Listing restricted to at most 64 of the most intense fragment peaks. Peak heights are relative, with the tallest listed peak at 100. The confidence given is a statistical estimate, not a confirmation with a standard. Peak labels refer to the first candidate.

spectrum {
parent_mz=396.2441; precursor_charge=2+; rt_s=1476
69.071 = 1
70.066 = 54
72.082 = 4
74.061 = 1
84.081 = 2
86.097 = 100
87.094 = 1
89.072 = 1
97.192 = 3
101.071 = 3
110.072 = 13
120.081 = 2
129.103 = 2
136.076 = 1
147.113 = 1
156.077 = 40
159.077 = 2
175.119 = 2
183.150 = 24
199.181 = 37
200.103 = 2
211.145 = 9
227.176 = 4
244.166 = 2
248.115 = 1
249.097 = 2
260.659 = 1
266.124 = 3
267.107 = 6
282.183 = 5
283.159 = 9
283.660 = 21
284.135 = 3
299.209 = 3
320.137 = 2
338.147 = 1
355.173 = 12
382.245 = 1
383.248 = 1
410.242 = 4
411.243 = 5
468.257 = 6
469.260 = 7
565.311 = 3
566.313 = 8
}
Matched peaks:
156.077: y(1)
284.135: y(2)
355.173: y(3)
468.257: y(4)
565.311: y(5)
283.159: y(5)++
227.176: b(2)
266.124: y(2)-H2O
267.107: y(2)-NH3
338.147: y(3)-NH3
199.181: a(2)
183.150: IP-CO internal
200.103: AQ internal
211.145: IP internal
282.183: PIA internal
410.242: PIAQ internal
70.066: immonium P
86.097: immonium L/I
101.071: immonium Q
110.072: immonium H
Suggested sequence: LIPIAQH (95%)
Elemental formula: C37H62N10O9
Intensity explained: 81%
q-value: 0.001
Measured neutral mass: 790.474 Da
Order taken from the database: none

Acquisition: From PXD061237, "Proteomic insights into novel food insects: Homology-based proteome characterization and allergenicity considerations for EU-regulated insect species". Sample details: material: dried whole insect powder. Digest: trypsin. Tandem mass spectra were obtained on Q Exactive HF.